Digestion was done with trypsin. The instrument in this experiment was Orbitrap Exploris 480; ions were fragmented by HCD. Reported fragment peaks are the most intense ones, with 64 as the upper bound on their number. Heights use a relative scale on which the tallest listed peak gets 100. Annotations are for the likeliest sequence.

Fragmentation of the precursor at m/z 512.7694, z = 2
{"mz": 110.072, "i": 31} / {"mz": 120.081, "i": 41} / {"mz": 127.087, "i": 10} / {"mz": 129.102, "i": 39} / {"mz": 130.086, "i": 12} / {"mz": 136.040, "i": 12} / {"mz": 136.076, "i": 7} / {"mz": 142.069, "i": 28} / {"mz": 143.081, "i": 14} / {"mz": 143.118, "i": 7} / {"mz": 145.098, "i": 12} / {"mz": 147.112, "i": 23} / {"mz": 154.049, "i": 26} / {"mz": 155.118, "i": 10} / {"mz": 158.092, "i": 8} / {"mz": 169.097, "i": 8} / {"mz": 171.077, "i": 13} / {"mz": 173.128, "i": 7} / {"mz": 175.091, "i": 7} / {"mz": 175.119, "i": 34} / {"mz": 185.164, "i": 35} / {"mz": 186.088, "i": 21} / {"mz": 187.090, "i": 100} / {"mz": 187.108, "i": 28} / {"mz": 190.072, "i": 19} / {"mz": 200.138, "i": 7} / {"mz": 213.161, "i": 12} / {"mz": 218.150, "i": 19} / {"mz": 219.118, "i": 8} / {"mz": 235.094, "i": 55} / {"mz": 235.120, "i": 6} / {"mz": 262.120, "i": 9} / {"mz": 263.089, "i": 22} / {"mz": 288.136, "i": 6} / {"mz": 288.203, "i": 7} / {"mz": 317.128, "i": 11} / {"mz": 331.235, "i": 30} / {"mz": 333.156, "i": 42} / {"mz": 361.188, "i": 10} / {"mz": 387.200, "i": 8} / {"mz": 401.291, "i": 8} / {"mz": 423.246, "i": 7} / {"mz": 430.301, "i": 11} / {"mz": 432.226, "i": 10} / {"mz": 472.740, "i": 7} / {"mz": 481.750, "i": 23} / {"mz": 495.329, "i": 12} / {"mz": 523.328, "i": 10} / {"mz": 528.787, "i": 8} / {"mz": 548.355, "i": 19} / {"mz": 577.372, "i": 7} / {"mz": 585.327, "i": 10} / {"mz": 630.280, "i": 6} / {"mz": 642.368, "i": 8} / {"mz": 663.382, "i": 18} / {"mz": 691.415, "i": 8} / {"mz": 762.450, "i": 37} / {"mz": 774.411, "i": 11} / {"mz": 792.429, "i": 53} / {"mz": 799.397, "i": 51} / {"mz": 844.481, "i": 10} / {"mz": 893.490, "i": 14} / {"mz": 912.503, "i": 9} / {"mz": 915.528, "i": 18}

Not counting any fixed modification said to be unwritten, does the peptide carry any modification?
No.

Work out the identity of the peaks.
[(147.112, "y1"), (218.150, "y2"), (331.235, "y3"), (430.301, "y4"), (577.372, "y5"), (691.415, "y6"), (762.450, "y7"), (893.490, "y8"), (263.089, "b2"), (129.102, "y1-H2O"), (130.086, "y1-NH3"), (200.138, "y2-H2O"), (235.094, "a2"), (317.128, "int(MAN)"), (333.156, "int(ANF)"), (361.188, "int(NFV)"), (432.226, "int(ANFV)"), (120.081, "immonium F")]

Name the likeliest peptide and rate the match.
{"MMANFVLAK": 0.99}

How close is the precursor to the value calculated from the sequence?
Calc. m/z 512.7695, error -0.3 ppm.

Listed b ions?
b2.

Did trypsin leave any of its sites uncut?
Missed sites: 0.